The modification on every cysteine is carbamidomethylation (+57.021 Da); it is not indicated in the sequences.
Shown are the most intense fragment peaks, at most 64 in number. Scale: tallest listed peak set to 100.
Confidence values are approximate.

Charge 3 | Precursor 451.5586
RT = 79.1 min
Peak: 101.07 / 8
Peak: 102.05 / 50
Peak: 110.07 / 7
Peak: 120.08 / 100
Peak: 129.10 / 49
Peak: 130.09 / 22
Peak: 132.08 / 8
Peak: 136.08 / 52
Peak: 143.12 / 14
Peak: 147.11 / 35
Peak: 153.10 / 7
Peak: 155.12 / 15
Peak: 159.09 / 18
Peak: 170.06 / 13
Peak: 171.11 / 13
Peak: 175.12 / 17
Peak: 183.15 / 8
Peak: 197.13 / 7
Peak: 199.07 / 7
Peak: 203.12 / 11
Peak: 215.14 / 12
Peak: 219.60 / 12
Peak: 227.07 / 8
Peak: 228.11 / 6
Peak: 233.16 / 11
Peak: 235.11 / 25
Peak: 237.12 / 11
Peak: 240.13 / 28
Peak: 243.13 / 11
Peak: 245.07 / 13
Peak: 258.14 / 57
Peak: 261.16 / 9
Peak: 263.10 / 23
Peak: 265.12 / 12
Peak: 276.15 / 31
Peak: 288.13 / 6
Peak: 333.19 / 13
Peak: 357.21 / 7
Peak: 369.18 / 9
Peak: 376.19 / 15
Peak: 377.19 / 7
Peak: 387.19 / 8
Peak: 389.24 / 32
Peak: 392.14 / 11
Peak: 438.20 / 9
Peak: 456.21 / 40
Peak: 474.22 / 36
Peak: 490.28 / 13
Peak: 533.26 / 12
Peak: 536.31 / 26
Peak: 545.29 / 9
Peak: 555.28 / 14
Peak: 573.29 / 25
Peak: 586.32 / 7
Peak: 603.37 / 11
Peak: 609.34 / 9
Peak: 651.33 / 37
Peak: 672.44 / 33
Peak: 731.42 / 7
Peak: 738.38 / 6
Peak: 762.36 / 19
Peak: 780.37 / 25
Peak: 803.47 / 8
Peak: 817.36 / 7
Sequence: KEESVEDFLEK - near certain, 99%
Calculated monoisotopic mass: 1351.6507 Da
Bond coverage: 9 of 10
From protein: LRPPRC (MEDL_43262, A0A8S3TFV0)
Residues: 477-487
Organism: Mytilus edulis
Neutral mass: 1351.654 Da
Assigned peaks:
Peak: 101.07 / 8 = ?
Peak: 102.05 / 50 = Imm-E
Peak: 110.07 / 7 = ?
Peak: 120.08 / 100 = Imm-F
Peak: 129.10 / 49 = y1-H2O
Peak: 130.09 / 22 = y1-NH3
Peak: 132.08 / 8 = ?
Peak: 136.08 / 52 = ?
Peak: 143.12 / 14 = ?
Peak: 147.11 / 35 = y1
Peak: 153.10 / 7 = ?
Peak: 155.12 / 15 = ?
Peak: 159.09 / 18 = ?
Peak: 170.06 / 13 = ?
Peak: 171.11 / 13 = ?
Peak: 175.12 / 17 = ?
Peak: 183.15 / 8 = ?
Peak: 197.13 / 7 = ?
Peak: 199.07 / 7 = ?
Peak: 203.12 / 11 = ?
Peak: 215.14 / 12 = int(LE-CO)
Peak: 219.60 / 12 = ?
Peak: 227.07 / 8 = int(ED-H2O)
Peak: 228.11 / 6 = ?
Peak: 233.16 / 11 = int(FL-CO)
Peak: 235.11 / 25 = int(DF-CO)
Peak: 237.12 / 11 = ?
Peak: 240.13 / 28 = b2-H2O
Peak: 243.13 / 11 = int(LE)
Peak: 245.07 / 13 = int(ED)
Peak: 258.14 / 57 = b2
Peak: 261.16 / 9 = int(FL)
Peak: 263.10 / 23 = int(DF)
Peak: 265.12 / 12 = ?
Peak: 276.15 / 31 = y2
Peak: 288.13 / 6 = ?
Peak: 333.19 / 13 = ?
Peak: 357.21 / 7 = ?
Peak: 369.18 / 9 = b3-H2O
Peak: 376.19 / 15 = int(DFL)
Peak: 377.19 / 7 = ?
Peak: 387.19 / 8 = b3
Peak: 389.24 / 32 = y3
Peak: 392.14 / 11 = int(EDF)
Peak: 438.20 / 9 = ?
Peak: 456.21 / 40 = b4-H2O
Peak: 474.22 / 36 = b4
Peak: 490.28 / 13 = ?
Peak: 533.26 / 12 = ?
Peak: 536.31 / 26 = y4
Peak: 545.29 / 9 = a5
Peak: 555.28 / 14 = b5-H2O
Peak: 573.29 / 25 = b5
Peak: 586.32 / 7 = ?
Peak: 603.37 / 11 = ?
Peak: 609.34 / 9 = ?
Peak: 651.33 / 37 = y5
Peak: 672.44 / 33 = ?
Peak: 731.42 / 7 = ?
Peak: 738.38 / 6 = ?
Peak: 762.36 / 19 = y6-H2O
Peak: 780.37 / 25 = y6
Peak: 803.47 / 8 = ?
Peak: 817.36 / 7 = b7

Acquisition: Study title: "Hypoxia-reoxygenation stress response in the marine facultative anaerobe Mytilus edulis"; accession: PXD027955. Taxon: Mytilus edulis. Recorded for this sample: material: digestive gland mitochondria; extract: phosphoprotein enrichment; treatment: normoxic control. Protein cleavage by trypsin. Instrument used: Q Exactive.